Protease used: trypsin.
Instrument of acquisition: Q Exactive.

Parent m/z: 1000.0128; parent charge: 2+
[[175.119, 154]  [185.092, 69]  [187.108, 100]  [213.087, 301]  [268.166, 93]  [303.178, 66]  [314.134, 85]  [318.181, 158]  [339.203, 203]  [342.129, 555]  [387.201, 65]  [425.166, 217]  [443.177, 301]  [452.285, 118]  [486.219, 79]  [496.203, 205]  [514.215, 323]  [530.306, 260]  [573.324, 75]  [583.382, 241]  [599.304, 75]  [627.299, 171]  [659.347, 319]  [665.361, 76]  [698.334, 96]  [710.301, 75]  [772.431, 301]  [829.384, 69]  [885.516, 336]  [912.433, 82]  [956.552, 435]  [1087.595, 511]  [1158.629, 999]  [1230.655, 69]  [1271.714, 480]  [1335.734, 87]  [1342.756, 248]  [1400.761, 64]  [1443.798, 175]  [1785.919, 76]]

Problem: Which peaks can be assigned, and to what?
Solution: 175.119 -> y1 | 303.178 -> y2 | 530.306 -> y4 | 659.347 -> y5 | 772.431 -> y6 | 885.516 -> y7 | 956.552 -> y8 | 1087.595 -> y9 | 1158.629 -> y10 | 1271.714 -> y11 | 1342.756 -> y12 | 1443.798 -> y13 | 912.433 -> b9 | 710.301 -> b7-H2O | 187.108 -> a2 | 185.092 -> internal PD-CO | 213.087 -> internal PD | 342.129 -> internal PDE | 443.177 -> internal PDET | 514.215 -> internal PDETA | 627.299 -> internal PDETAI

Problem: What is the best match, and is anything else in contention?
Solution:
- DVPDETAIAMALIENIQR (prob. 99%)